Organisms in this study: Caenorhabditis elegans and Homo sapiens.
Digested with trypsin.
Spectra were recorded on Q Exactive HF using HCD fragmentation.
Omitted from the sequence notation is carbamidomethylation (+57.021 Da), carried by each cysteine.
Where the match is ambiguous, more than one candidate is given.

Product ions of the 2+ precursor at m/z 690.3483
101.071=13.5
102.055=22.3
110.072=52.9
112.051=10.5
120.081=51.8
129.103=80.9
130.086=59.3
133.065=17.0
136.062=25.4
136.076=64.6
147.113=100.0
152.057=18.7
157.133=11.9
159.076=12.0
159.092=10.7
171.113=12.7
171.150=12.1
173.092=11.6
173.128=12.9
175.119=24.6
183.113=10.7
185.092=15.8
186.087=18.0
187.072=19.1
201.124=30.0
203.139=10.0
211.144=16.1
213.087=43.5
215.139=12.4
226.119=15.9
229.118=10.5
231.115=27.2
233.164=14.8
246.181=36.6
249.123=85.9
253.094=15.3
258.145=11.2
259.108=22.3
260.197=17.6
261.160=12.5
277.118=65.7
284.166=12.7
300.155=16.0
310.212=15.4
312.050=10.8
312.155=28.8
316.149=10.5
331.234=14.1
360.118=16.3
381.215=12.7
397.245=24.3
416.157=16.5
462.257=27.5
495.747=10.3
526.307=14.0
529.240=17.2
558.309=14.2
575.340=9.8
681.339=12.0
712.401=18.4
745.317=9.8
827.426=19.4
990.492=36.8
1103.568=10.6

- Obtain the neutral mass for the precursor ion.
  1378.682 Da, found by subtracting 1.00728 from the m/z and multiplying the difference by 2.

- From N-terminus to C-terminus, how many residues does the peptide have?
  Its length is 11 residues.

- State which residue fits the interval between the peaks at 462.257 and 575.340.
  The match is leucine or isoleucine (L/I): gap 113.083, residue mass 113.084.

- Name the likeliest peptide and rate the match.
  EFIYDHISEVK (0.99)

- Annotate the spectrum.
  102.055 [a1], 110.072 [immonium H], 120.081 [immonium F], 129.103 [y1-H2O], 130.086 [y1-NH3], 136.076 [immonium Y], 147.113 [y1], 173.128 [int(IS-CO)], 183.113 [int(IS-H2O)], 201.124 [int(IS)], 229.118 [int(EV)], 233.164 [int(FI-CO)], 246.181 [y2], 249.123 [a2], 253.094 [int(DH)], 259.108 [b2-H2O], 261.160 [int(FI)], 277.118 [b2], 316.149 [int(SEV)], 416.157 [int(YDH)], 462.257 [y4], 495.747 [y8^2], 529.240 [int(IYDH)], 558.309 [y5-NH3], 575.340 [y5], 681.339 [precursor-H2O^2], 712.401 [y6], 827.426 [y7], 990.492 [y8], 1103.568 [y9]